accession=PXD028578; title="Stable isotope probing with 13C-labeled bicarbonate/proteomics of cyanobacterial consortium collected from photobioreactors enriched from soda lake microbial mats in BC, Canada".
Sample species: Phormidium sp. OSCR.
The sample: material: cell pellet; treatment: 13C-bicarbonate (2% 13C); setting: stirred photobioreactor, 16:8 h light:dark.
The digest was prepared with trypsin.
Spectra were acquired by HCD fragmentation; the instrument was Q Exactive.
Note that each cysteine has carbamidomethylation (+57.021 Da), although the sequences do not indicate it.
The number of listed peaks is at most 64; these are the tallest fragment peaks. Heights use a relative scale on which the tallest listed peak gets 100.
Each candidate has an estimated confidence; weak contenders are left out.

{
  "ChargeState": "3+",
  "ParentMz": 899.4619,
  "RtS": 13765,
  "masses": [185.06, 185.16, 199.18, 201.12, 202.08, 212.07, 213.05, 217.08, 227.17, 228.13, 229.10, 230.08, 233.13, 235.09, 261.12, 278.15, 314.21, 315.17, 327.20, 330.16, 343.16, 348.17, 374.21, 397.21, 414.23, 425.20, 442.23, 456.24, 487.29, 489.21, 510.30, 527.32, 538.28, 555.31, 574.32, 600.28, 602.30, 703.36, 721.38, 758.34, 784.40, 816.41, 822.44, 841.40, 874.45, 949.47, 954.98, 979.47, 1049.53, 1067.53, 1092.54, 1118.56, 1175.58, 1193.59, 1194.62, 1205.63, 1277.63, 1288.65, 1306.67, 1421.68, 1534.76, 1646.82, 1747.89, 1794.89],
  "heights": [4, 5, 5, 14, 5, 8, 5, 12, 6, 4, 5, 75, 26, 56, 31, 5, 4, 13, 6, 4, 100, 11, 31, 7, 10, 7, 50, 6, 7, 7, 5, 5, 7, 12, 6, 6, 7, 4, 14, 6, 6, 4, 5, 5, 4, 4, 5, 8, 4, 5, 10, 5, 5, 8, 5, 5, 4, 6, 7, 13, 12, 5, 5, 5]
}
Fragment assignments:
* 235.09 = y2 +SE
* 348.17 = y3 +I
* 721.38 = y6 +PYL
* 949.47 = y8 +PM
* 230.08 = b2 +DN
* 343.16 = b3 +L
* 442.23 = b4 +V
* 555.31 = b5 +L
* 1747.89 = b19
* 874.45 = b19(2+)
* 1118.56 = b23(2+)
* 217.08 = y2-H2O
* 330.16 = y3-H2O
* 703.36 = y6-H2O
* 212.07 = b2-H2O
* 213.05 = b2-NH3
* 425.20 = b4-NH3
* 538.28 = b5-NH3
* 202.08 = a2
* 315.17 = a3
* 414.23 = a4
* 527.32 = a5
* 199.18 = IL-CO internal
* 201.12 = IS internal
* 227.17 = IL internal
* 228.13 = NL internal
* 229.10 = PM internal
* 233.13 = PY-CO internal
* 261.12 = PY internal
* 314.21 = LIS internal
* 327.20 = NLV internal
* 374.21 = PYL internal
* 487.29 = PYLI internal
* 489.21 = PMPY internal
* 602.30 = PMPYL internal
Proposed sequence: DNLVLGSGGGGIDGAHILTPMPYLISE
Posterior probability: 0.90
Precursor error: +4.1 ppm
Matched intensity: 77%
Bonds covered: 9 of 26
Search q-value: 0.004
Source protein: Bicarbonate-binding protein (NIES30_08905, A0A1U7J6Q7)
Position in protein: 98-124
Peptide ends: one end was not made by the enzyme